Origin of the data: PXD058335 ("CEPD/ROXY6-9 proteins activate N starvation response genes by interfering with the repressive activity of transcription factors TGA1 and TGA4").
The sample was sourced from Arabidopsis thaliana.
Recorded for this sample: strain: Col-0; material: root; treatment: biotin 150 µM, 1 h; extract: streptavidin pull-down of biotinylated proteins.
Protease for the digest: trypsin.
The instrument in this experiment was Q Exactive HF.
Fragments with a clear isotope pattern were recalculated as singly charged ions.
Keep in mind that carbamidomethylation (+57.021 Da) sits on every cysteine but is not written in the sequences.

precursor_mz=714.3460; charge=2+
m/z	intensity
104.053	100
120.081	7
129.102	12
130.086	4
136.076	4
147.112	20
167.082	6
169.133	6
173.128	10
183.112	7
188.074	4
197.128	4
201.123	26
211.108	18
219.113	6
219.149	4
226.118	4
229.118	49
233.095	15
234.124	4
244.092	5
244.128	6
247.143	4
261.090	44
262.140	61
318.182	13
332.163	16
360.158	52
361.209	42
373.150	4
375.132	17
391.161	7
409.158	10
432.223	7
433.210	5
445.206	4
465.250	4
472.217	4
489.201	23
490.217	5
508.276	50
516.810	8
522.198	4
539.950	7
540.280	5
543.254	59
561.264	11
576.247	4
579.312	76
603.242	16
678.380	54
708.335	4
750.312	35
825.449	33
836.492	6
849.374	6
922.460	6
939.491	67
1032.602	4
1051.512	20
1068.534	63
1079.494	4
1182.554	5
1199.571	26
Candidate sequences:
1. (+27.99)-TVMENFVAFVDK	high
Modified residues: formylation on the N-terminus
Elemental formula: C65H98N14O20S
Mass error: -2.0 ppm
Cleavages seen: 10 of 11
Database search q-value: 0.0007
Protein match: Albumin (ALB, P02769)
Location: 569-580
Species: Bos taurus
Measured neutral mass: 1426.677 Da
Order not fixed by the main ion series: T1-V2
Fragment assignments:
* 147.11 = y1
* 262.14 = y2
* 361.21 = y3
* 508.28 = y4
* 579.31 = y5
* 678.38 = y6
* 825.45 = y7
* 939.49 = y8
* 1068.53 = y9
* 1199.57 = y10
* 229.12 = b2
* 360.16 = b3
* 489.20 = b4
* 603.24 = b5
* 750.31 = b6
* 849.37 = b7
* 129.10 = y1-18
* 130.09 = y1-17
* 244.13 = y2-18
* 922.46 = y8-17
* 1051.51 = y9-17
* 1182.55 = y10-17
* 211.11 = b2-18
* 201.12 = a2
* 332.16 = a3
* 219.11 = internal-AF
* 219.15 = internal-FV-28
* 233.10 = internal-ME-28
* 244.09 = internal-EN
* 247.14 = internal-FV
* 261.09 = internal-ME
* 318.18 = internal-FVA
* 373.15 = internal-ENF-18
* 375.13 = internal-MEN
* 391.16 = internal-ENF
* 432.22 = internal-NFVA
* 433.21 = internal-AFVD
* 465.25 = internal-FVAF
* 522.20 = internal-MENF
* 104.05 = imm. M
* 120.08 = imm. F